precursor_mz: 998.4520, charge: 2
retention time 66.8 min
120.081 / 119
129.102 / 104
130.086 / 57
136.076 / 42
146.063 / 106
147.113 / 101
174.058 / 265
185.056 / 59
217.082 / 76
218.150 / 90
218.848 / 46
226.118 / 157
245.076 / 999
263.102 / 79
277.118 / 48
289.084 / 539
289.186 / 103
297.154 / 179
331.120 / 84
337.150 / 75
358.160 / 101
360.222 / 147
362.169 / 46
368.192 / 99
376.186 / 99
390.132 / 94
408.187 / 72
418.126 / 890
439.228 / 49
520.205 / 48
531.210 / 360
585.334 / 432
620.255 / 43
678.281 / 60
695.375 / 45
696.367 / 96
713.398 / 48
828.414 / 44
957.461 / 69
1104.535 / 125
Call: [Acetyl]-MDELFDVFEDQPQAAAK (very high, 99%)
PTMs: acetylation on the N-terminus | Molecular formula: C88H130N20O31S | Calculated mass: 1994.8932 Da | Explained intensity: 93% | Backbone bonds with an ion: 14 of 16 | Stretches of unproven order: D6-V7, P12-Q13
Interpreted peaks:
immonium F: 120.08
y1-H2O: 129.10
y1-NH3: 130.09
a1: 146.06
y1: 147.11
b1: 174.06
int(DE-CO): 217.08
y2: 218.15
int(QP): 226.12
int(DE): 245.08
int(FD): 263.10
int(FE): 277.12
b2: 289.08
y3: 289.19
int(PQA): 297.15
int(DEL): 358.16
y4: 360.22
int(FDV): 362.17
int(PQAA): 368.19
int(LFD): 376.19
a3: 390.13
b3: 418.13
int(PQAAA): 439.23
int(FEDQ): 520.21
b4: 531.21
y6: 585.33
b5: 678.28
y7-NH3: 696.37
y7: 713.40
y8: 828.41
y9: 957.46
y10: 1104.54

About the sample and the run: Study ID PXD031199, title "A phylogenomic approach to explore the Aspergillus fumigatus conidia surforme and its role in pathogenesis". Sample conditions: material: conidial surface peptides (trypsin shaving); medium: potato dextrose agar. The digest was prepared with trypsin. Analysis was carried out on Q Exactive HF.